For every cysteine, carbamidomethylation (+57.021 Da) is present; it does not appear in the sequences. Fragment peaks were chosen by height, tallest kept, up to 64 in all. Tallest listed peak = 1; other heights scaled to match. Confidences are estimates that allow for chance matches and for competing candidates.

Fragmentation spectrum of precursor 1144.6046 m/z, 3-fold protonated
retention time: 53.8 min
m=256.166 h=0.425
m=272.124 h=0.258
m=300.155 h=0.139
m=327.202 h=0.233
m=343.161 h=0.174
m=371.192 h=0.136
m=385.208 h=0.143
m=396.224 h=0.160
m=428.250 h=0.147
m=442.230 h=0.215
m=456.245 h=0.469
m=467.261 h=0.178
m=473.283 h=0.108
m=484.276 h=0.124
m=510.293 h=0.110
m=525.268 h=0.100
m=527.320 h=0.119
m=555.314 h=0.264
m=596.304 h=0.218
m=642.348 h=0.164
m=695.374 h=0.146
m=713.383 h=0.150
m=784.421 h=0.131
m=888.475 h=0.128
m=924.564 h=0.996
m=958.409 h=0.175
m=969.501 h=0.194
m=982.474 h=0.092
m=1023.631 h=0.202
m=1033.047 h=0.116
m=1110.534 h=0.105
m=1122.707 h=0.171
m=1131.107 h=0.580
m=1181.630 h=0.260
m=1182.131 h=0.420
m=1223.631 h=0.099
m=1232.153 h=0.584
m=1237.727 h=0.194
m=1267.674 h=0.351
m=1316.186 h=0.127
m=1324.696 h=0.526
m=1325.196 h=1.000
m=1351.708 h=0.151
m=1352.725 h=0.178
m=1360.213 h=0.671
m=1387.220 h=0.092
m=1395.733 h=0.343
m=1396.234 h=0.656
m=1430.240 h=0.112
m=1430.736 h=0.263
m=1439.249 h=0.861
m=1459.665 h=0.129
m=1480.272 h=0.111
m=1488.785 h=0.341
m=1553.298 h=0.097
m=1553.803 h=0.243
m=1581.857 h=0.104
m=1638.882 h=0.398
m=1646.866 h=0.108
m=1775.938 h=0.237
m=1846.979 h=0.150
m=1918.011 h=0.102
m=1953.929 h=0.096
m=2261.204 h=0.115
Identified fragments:
473.283,y(5)
924.564,y(9)
1023.631,y(10) +V
1122.707,y(11) +V
1237.727,y(12) +D
1581.857,y(15) +TQD
1638.882,y(16) +G
1775.938,y(17) +H
888.475,y(17)(2+)
1846.979,y(18) +A
1918.011,y(19) +A
1033.047,y(20)(2+) +F
2261.204,y(22) +PV
1131.107,y(22)(2+)
1181.630,y(23)(2+) +T
1232.153,y(24)(2+) +T
1267.674,y(25)(2+) +A
1324.696,y(26)(2+) +N
1360.213,y(27)(2+) +A
1395.733,y(28)(2+) +A
1439.249,y(29)(2+) +S
1488.785,y(30)(2+) +V
1553.298,y(31)(2+) +E
256.166,b(3) +ALA
327.202,b(4) +A
456.245,b(5) +E
555.314,b(6) +V
642.348,b(7) +S
713.383,b(8) +A
784.421,b(9) +A
969.501,b(11) +NA
1480.272,b(30)(2+)
1223.631,y(24)-NH3(2+)
1316.186,y(26)-NH3(2+)
1351.708,y(27)-NH3(2+)
1387.220,y(28)-NH3(2+)
1430.240,y(29)-H2O(2+)
1430.736,y(29)-NH3(2+)
695.374,b(8)-H2O
428.250,a(5)
527.320,a(6)
272.124,internal-AAE
300.155,internal-AEV
371.192,internal-AAEV
385.208,internal-LAAE
1182.131,y(23)(2+) 13C
1325.196,y(26)(2+) 13C
1396.234,y(28)(2+) 13C
1553.803,y(31)(2+) 13C
Likeliest peptide: ALAAEVSAANATTPVFAAHGTQDDVVPLQLGVAAR (near certain, 99%)
Molecular formula: C150H243N43O49
Calculated monoisotopic mass: 3430.7845 Da
Precursor error: +2.2 ppm
Explained intensity: 87%
Backbone bonds with an ion: 22 of 34
Species: Cupriavidus necator
Precursor neutral mass: 3430.792 Da
Order not fixed by the main ion series: A1-A3, P14-V15, T21-D23, P27-L30, G31-R35

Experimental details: The sample material stems from Cupriavidus necator H16. Conditions of this sample: strain: H16 (DSM 428); genome: GCA_000009285.2; material: whole cells; setting: chemostat steady state; medium: minimal medium, ammonium limitation (fructose carbon source); dilution rate: 0.25 per hour. enzyme=trypsin. Acquisition: HCD on Q Exactive HF.